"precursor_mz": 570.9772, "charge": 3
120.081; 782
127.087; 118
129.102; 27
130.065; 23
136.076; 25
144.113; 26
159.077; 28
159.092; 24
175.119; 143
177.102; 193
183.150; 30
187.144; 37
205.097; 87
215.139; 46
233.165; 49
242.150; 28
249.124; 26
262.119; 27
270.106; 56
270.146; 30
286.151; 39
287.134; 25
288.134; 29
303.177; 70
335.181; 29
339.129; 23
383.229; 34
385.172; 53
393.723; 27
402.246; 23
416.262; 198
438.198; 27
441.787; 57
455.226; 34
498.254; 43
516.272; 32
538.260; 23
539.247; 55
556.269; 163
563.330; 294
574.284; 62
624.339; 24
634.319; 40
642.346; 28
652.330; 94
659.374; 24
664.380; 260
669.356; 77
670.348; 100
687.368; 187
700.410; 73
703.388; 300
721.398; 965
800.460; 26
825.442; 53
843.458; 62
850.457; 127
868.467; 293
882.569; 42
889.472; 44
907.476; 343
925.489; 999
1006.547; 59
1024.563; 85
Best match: [Carbamyl]-KDSVTLVGFGTFLQR
Reliability: about even
Not ruled out: K[Carbamyl]DSVTLVGFGTFLQR, less likely
The fragments leave the site open.
Source protein: DNA-binding protein HU-alpha (hupA, Q9HTL0) | Position in protein: 39-53 | Neutral mass: 1709.910 Da
Fragment matches (first sequence):
120.081; 782 imm F
127.087; 118 unassigned
129.102; 27 unassigned
130.065; 23 unassigned
136.076; 25 unassigned
144.113; 26 a1
159.077; 28 int. GT
159.092; 24 unassigned
175.119; 143 y1
177.102; 193 int. GF-CO
183.150; 30 unassigned
187.144; 37 int. TL-CO
205.097; 87 int. GF
215.139; 46 int. TL
233.165; 49 unassigned
242.150; 28 int. LQ
249.124; 26 int. TF
262.119; 27 int. GFG
270.106; 56 b2-NH3
270.146; 30 unassigned
286.151; 39 y2-NH3
287.134; 25 b2
288.134; 29 unassigned
303.177; 70 y2
335.181; 29 b6-H2O^2
339.129; 23 unassigned
383.229; 34 unassigned
385.172; 53 unassigned
393.723; 27 b7^2
402.246; 23 unassigned
416.262; 198 y3
438.198; 27 unassigned
441.787; 57 unassigned
455.226; 34 b4-H2O
498.254; 43 unassigned
516.272; 32 unassigned
538.260; 23 unassigned
539.247; 55 unassigned
556.269; 163 b5-H2O
563.330; 294 y4
574.284; 62 b5
624.339; 24 unassigned
634.319; 40 unassigned
642.346; 28 unassigned
652.330; 94 unassigned
659.374; 24 a6
664.380; 260 y5
669.356; 77 b6-H2O
670.348; 100 b6-NH3
687.368; 187 b6
700.410; 73 unassigned
703.388; 300 y6-H2O
721.398; 965 y6
800.460; 26 unassigned
825.442; 53 b8-H2O
843.458; 62 b8
850.457; 127 y7-H2O
868.467; 293 y7
882.569; 42 unassigned
889.472; 44 unassigned
907.476; 343 y8-H2O
925.489; 999 y8
1006.547; 59 y9-H2O
1024.563; 85 y9

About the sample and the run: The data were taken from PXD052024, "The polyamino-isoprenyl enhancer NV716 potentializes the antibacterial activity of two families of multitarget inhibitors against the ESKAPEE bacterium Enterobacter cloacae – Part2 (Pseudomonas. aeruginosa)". Sampled organism(s): Pseudomonas aeruginosa BWHPSA046. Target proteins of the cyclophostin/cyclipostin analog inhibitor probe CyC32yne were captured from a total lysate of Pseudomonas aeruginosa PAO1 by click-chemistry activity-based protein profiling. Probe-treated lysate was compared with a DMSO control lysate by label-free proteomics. Conditions of this sample: strain: PAO1; material: total cell lysate; extract: streptavidin enrichment of desthiobiotin-clicked proteins. Proteolysis: trypsin. What were the spectra measured on? Q Exactive Plus. Note that fragments of known charge are reported as if singly charged.